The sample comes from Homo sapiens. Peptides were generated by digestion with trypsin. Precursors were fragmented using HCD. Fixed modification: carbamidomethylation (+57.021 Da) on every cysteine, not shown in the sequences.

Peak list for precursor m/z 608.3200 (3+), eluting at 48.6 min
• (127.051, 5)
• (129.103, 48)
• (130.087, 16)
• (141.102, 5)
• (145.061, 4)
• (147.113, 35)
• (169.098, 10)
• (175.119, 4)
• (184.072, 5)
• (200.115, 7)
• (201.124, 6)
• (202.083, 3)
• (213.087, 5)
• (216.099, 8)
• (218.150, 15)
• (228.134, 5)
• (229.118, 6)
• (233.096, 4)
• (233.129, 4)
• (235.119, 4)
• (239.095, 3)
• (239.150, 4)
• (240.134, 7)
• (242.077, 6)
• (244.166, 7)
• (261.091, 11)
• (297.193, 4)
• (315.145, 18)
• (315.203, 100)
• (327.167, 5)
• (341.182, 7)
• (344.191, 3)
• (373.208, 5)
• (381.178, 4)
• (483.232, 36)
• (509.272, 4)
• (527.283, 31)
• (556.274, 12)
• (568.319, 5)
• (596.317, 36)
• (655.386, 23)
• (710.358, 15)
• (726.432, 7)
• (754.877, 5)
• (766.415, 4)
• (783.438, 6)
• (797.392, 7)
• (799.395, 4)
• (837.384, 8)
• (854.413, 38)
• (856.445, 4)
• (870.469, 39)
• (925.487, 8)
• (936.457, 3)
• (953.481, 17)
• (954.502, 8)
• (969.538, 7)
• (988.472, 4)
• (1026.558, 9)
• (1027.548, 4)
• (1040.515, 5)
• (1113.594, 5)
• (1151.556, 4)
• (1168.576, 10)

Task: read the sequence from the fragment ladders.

Precursor at m/z 608.3200 and 3+, hence neutral mass 1821.938 Da.

y series, C-terminal residue first, counted from water plus a proton (19.018):
y1 147.113: +128.095 = K
y2 218.150: +71.037 = A
y3 315.203: +97.053 = P
y5 527.283: +212.080 = a gap that fits D + P (order open)
y7 783.438: +256.155 = a gap that fits K + Q (order open)
y8 870.469: +87.031 = S
y9 969.538: +99.069 = V
y10 1026.558: +57.020 = G
y11 1113.594: +87.036 = S
End of the y ladder to MH+: 709.35 = a gap (residues unknown)

b-ion ladder, read starting at the N-terminus, from a single proton (1.007):
b(n) 200.115: +199.108 = a gap that fits A + Q (order open)
b(n) 315.145: +115.030 = D
b(n) 483.232: +168.087 = a gap that fits A + P (order open)
b(n) 596.317: +113.085 = L/I
b(n) 710.358: +114.041 = N
b(n) 797.392: +87.034 = S
b(n) 854.413: +57.021 = G
b(n) 953.481: +99.068 = V
b(n) 1040.515: +87.034 = S
b(n) 1168.576: +128.061 = Q

The complement of y 527.283 lies 128.09 from b 1168.576: K

Putting the steps together: [199.108]D[168.087]LNSGVSQK[212.080]PAK. This is not a full sequence. L = Leu or Ile.

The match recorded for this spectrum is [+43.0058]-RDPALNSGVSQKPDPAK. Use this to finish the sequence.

The gap of 199.108 is [+43.0058]-R, calculated 199.107.
The gap of 168.087 is PA, calculated 168.090.
The gap of 212.080 is PD, calculated 212.080.
The peptide's calculated mass is 1821.933 Da.

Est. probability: 99%
Annotation:
127.051	SG-H2O internal
129.103	y1-H2O
130.087	y1-NH3
141.102	PA-CO internal
145.061	SG internal
147.113	y1
169.098	PA internal
184.072	NS-H2O internal
200.115	b1
201.124	y2-NH3
202.083	NS internal
213.087	DP internal
216.099	SQ internal
218.150	y2
228.134	LN internal
297.193	y3-H2O
315.145	b2
315.203	y3
341.182	KPD internal
344.191	SQK internal
381.178	PDPA internal
483.232	b4
509.272	y5-H2O
527.283	y5
568.319	a5
596.317	b5
710.358	b6
754.877	b14++
766.415	y7-NH3
783.438	y7
797.392	b7
837.384	b8-NH3
854.413	b8
870.469	y8
925.487	a9
936.457	b9-NH3
953.481	b9
969.538	y9
1026.558	y10
1040.515	b10
1113.594	y11
1151.556	b11-NH3
1168.576	b11